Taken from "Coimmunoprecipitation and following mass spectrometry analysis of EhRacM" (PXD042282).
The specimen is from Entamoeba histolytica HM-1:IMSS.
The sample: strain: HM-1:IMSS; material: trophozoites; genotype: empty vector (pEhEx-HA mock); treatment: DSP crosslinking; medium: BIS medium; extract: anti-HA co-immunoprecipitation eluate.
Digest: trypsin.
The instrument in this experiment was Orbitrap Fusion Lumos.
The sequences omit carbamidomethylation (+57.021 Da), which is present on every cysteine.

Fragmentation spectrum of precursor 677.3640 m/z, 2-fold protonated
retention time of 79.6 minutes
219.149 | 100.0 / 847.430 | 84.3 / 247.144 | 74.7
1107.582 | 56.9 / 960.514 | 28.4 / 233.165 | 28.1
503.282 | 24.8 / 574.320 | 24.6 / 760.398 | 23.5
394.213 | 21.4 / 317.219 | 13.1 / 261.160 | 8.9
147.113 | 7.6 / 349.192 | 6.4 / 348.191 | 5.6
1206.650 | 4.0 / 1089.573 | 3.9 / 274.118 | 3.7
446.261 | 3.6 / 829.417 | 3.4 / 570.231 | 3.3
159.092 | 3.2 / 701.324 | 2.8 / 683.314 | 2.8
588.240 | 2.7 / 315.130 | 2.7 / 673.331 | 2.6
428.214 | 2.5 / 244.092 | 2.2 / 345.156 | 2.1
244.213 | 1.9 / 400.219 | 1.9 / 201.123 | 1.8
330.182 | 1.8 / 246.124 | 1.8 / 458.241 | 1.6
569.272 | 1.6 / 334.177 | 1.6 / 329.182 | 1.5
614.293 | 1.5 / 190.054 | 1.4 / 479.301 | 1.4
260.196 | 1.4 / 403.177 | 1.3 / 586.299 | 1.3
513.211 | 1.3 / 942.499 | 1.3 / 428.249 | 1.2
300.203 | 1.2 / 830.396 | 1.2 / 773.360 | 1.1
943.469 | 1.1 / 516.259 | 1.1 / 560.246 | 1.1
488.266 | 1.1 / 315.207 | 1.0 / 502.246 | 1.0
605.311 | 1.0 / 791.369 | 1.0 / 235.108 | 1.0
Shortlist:
  FVFISWAGEGIK [near certain]
Modified residues: none; Molecular formula: C67H96N14O16; Monoisotopic mass: 1352.7129 Da; Precursor error: +0.4 ppm; Explained intensity: 91%; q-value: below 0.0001
Peak identities: 147.11 [y1] | 159.09 [immonium W] | 201.12 [internal IS] | 219.15 [a2] | 233.17 [internal FI-CO] | 244.09 [internal GEG] | 246.12 [internal SW-CO] | 247.14 [b2] | 260.20 [y2] | 261.16 [internal FI] | 274.12 [internal SW] | 315.13 [internal AGEG] | 317.22 [y3] | 330.18 [internal FIS-H2O] | 345.16 [internal SWA] | 348.19 [internal FIS] | 394.21 [b3] | 428.25 [y4-H2O] | 446.26 [y4] | 458.24 [internal ISWA] | 503.28 [y5] | 574.32 [y6] | 760.40 [y7] | 829.42 [y8-H2O] | 830.40 [y8-NH3] | 847.43 [y8] | 942.50 [y9-H2O] | 960.51 [y9] | 1089.57 [y10-H2O] | 1107.58 [y10] | 1206.65 [y11]